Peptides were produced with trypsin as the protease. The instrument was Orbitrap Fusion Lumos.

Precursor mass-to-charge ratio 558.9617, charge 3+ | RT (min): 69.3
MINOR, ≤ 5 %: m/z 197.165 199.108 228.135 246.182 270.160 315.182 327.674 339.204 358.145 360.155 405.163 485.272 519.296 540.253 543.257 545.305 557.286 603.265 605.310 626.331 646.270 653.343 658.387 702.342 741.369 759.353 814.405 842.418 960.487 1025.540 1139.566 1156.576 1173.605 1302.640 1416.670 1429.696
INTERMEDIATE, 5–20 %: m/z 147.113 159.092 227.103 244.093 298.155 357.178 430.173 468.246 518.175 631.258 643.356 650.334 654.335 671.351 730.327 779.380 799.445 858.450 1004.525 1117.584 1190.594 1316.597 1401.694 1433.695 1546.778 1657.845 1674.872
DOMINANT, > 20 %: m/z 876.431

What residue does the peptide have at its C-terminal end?
Lysine, written K.

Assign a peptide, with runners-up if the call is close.
KLNEWKPEMC[Carbamidomethyl]LVK
How sure: 99%

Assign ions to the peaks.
{"y1": 147.113, "W immonium": 159.092, "internal PE-CO": 199.108, "internal PE": 227.103, "internal LN": 228.135, "internal NE": 244.093, "y2": 246.182, "internal WK": 315.182, "b3-NH3": 339.204, "internal LNE": 357.178, "internal PEM": 358.145, "internal MC[Carbamidomethyl]L": 405.163, "internal NEW": 430.173, "b4-NH3": 468.246, "b4": 485.272, "internal PEMC[Carbamidomethyl]": 518.175, "y4": 519.296, "internal LNEW": 543.257, "internal PEMC[Carbamidomethyl]L": 631.258, "a5": 643.356, "y5": 650.334, "b5-H2O": 653.343, "b5": 671.351, "internal PEMC[Carbamidomethyl]LV": 730.327, "y6": 779.380, "b6": 799.445, "y7": 876.431, "y8": 1004.525, "b8": 1025.540, "b9-NH3": 1139.566, "b9": 1156.576, "y9": 1190.594, "a11": 1401.694, "y11-NH3": 1416.670, "b11": 1429.696, "y11": 1433.695, "y12": 1546.778, "precursor": 1674.872}